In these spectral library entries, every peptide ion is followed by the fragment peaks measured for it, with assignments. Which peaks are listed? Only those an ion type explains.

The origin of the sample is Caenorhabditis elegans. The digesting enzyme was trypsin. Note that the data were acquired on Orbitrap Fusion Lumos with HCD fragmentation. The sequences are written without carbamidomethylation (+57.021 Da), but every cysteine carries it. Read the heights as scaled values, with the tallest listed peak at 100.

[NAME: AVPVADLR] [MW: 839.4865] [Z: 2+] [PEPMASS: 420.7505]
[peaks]
{143.1181, 24} [a2]
{169.1339, 42} [VP-CO internal]
{171.1133, 8} [b2]
{175.1194, 11} [y1]
{197.1288, 15} [VP internal]
{268.1665, 5} [b3]
{271.1774, 4} [y2-NH3]
{286.1408, 2} [VAD internal]
{288.2037, 100} [y2]
{335.6985, 35} [y6^2]
{383.1933, 15} [PVAD internal]
{403.2299, 5} [y3]
{457.2438, 2} [y4-NH3]
{474.2677, 60} [y4]
{573.3361, 51} [y5]
{653.3597, 4} [y6-NH3]
{670.3878, 56} [y6]
Estimated probability: 0.99

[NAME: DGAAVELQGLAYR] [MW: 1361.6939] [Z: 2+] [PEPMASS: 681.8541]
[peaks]
{136.0757, 22} [imm Y]
{173.0557, 24} [b2]
{175.1193, 25} [y1]
{244.0936, 87} [b3]
{315.1312, 64} [b4]
{579.3262, 37} [y5]
{673.3487, 48} [parent-NH3^2]
{707.3848, 39} [y6]
{820.4706, 55} [y7]
{949.5132, 100} [y8]
{1048.5734, 43} [y9]
Estimated probability: 0.99